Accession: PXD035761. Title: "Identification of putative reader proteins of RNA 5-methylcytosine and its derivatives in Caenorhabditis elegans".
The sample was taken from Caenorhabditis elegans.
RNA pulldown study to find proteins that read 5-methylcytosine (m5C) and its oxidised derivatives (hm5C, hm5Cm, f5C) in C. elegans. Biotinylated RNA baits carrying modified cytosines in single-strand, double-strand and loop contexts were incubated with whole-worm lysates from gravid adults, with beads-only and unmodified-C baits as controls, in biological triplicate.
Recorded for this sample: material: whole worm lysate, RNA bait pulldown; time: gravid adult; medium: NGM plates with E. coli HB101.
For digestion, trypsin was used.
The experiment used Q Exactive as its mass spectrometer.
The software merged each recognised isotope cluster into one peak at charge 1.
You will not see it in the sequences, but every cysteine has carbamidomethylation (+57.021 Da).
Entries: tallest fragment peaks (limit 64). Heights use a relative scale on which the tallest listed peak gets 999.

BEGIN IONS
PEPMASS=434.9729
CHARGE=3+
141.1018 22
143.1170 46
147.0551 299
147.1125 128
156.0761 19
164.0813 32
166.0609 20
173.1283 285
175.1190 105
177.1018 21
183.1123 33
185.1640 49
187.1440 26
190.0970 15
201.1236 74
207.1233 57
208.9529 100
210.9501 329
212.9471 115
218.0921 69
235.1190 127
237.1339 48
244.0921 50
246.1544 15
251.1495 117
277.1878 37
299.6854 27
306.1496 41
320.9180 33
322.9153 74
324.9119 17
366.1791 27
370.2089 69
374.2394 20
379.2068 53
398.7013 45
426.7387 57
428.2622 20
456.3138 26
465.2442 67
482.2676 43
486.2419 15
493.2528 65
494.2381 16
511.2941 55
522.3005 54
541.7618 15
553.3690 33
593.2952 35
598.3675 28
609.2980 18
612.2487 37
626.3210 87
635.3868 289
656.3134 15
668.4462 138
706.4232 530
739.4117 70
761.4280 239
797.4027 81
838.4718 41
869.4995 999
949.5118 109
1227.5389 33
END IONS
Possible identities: unidentified
Neutral mass: 1301.897 Da